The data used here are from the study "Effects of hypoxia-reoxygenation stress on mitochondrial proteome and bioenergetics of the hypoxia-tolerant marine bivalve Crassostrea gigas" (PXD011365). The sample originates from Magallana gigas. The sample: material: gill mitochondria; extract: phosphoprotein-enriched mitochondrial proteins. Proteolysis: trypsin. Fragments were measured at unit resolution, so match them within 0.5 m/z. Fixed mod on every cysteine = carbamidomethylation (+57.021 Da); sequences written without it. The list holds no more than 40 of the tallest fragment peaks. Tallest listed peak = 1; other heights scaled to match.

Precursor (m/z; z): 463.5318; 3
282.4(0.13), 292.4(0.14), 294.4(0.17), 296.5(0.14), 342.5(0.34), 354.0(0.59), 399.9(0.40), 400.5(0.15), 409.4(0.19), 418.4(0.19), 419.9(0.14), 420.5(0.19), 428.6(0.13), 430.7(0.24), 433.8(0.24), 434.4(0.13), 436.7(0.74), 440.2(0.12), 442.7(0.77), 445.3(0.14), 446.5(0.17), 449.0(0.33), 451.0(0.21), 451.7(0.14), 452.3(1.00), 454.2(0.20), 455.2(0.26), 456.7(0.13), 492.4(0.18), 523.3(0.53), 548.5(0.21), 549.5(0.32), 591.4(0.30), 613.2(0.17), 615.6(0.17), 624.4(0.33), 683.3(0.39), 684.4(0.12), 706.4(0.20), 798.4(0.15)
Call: YKAEVDCDNM(ox)K, probability 99%
Modifications: oxidation on M10 | Formula: C56H89N15O22S2 | Calculated monoisotopic mass: 1387.5748 Da | Precursor mass error: -0.9 ppm | Intensity explained: 41% | Bonds covered: 6 of 10 | Taxon: Magallana gigas
Marked peaks: 523.3 (y4), 683.3 (y5), 342.5 (y5^2+), 798.4 (y6), 399.9 (y6^2+), 449.0 (y7^2+), 549.5 (y9^2+), 492.4 (b4), 591.4 (b5), 296.5 (b5^2+), 706.4 (b6), 354.0 (b6^2+), 433.8 (b7^2+), 548.5 (b9^2+), 684.4 (y5 iso1)